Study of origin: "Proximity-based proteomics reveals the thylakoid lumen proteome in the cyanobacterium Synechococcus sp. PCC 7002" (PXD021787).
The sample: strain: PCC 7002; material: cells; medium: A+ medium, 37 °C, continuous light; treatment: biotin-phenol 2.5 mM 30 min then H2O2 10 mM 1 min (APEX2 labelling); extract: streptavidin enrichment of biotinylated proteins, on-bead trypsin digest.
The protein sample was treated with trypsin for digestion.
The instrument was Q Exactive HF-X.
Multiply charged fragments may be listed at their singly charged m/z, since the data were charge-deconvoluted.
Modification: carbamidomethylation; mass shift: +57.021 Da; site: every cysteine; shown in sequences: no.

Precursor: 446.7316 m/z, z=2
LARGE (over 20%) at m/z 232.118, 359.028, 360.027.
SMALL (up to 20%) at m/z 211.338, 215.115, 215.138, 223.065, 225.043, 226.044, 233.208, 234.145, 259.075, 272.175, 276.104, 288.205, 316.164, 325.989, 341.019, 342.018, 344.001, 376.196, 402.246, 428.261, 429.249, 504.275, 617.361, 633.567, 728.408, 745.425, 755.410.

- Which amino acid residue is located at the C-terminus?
  That is arginine (R).

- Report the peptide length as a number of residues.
  7 residues.

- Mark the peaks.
  288.205 -> y2, 504.275 -> y4, 617.361 -> y5, 745.425 -> y6, 276.104 -> b2, 728.408 -> y6-NH3, 259.075 -> b2-NH3

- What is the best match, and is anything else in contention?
  M(+15.99)QLSELR
P(correct): 98%
Not ruled out: none

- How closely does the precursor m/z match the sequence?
  Since the calculated m/z is 446.7315, the error works out to +0.3 ppm.

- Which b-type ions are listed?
  b2.

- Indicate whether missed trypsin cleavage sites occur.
  No, none.

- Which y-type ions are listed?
  y2, y4, y5 and y6.